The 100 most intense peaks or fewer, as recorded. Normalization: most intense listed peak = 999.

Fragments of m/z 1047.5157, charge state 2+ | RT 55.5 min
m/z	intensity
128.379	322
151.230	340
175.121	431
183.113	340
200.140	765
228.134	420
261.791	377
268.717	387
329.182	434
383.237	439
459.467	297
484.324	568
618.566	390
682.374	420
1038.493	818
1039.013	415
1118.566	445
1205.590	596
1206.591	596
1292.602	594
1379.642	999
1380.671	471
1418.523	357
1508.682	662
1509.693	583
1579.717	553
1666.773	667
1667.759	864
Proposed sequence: QVTVSAESSSSMNSNTPLVR (almost certain)
Modified residues: none
Elemental formula: C84H144N26O34S
Calculated monoisotopic mass: 2093.0059 Da
Share of listed intensity explained: 68%
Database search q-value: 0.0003
Order not fixed by the main ion series: Q1-V2, S11-T16, P17-V19
Fragment annotation:
* 175.121 = y1
* 200.140 = a2
* 228.134 = b2
* 329.182 = b3
* 484.324 = y4
* 682.374 = y6-NH3
* 1038.493 = precursor-H2O²⁺
* 1039.013 = precursor-NH3²⁺
* 1118.566 = y10
* 1205.590 = y11
* 1206.591 = y11 13C
* 1292.602 = y12
* 1379.642 = y13
* 1508.682 = y14
* 1509.693 = y14 13C
* 1579.717 = y15
* 1666.773 = y16

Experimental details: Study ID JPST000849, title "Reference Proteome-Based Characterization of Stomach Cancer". Sample source (organism): Homo sapiens. The sample: strain: SNU-16; material: cells; health: stomach cancer; fraction: fraction 6. Peptides were produced with trypsin as the protease. Instrument: Q Exactive, HCD.